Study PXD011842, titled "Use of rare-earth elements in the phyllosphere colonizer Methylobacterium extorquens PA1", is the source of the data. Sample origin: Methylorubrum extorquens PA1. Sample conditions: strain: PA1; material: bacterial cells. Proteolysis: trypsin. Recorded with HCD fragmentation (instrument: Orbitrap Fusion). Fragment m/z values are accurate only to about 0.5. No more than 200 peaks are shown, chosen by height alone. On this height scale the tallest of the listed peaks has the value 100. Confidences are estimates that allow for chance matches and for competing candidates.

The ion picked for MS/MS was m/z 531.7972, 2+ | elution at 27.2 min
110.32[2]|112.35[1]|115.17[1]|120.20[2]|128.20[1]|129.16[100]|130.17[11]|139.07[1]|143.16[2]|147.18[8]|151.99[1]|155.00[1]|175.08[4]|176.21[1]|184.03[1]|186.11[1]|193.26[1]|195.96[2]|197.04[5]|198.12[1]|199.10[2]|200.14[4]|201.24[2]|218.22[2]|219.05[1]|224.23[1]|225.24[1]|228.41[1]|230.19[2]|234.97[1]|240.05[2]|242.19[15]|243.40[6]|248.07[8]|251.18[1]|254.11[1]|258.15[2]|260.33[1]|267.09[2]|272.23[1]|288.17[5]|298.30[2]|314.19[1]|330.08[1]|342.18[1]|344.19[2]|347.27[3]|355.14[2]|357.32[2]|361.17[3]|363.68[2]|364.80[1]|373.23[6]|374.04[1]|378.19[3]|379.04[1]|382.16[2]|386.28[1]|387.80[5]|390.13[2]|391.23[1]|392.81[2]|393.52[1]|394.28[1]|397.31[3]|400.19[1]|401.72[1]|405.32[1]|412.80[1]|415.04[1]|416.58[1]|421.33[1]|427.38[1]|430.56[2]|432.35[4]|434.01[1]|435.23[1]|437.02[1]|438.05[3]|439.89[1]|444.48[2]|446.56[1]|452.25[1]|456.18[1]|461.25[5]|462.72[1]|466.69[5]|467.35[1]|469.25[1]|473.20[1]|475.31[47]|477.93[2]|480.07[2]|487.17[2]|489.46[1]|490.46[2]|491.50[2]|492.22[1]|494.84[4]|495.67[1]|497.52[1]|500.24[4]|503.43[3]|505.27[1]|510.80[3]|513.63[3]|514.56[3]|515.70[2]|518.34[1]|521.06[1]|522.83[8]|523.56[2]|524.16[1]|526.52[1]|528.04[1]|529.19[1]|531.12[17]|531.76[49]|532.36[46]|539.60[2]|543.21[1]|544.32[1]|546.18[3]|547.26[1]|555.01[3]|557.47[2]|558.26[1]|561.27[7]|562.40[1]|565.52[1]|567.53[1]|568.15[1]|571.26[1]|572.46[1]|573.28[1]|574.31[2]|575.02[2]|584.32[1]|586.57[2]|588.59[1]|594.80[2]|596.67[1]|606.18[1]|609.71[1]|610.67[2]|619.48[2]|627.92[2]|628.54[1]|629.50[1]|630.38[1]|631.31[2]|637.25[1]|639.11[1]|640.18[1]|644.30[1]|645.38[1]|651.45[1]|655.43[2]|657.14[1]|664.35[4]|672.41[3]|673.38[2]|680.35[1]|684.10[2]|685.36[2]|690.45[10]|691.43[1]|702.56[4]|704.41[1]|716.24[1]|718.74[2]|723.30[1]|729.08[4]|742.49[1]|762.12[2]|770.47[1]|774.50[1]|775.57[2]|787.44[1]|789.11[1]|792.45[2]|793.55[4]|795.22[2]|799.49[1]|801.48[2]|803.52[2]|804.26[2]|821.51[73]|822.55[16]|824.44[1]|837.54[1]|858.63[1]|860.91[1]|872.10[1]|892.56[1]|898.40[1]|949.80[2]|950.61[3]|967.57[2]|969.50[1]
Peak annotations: {"147.18": "y1 +K", "248.07": "y2 +T", "432.35": "y4 +AL", "561.27": "y5 +E", "690.45": "y6 +E", "821.51": "y7 +M", "475.31": "y8++ +K", "242.19": "b2 +LK", "373.23": "b3 +M", "631.31": "b5 +EE", "129.16": "y1-H2O", "672.41": "y6-H2O", "803.52": "y7-H2O", "522.83": "precursor-H2O++", "374.04": "b3 iso1", "562.40": "y5 iso1", "691.43": "y6 iso1", "822.55": "y7 iso1"}
Proposed sequence: LKMEEALTK
Confidence: 99%
Molecular formula: C46H83N11O15S; Theoretical neutral mass: 1061.5791 Da; Precursor error: +0.7 ppm; Matched intensity: 42%; Order not shown by the fragments: A6-L7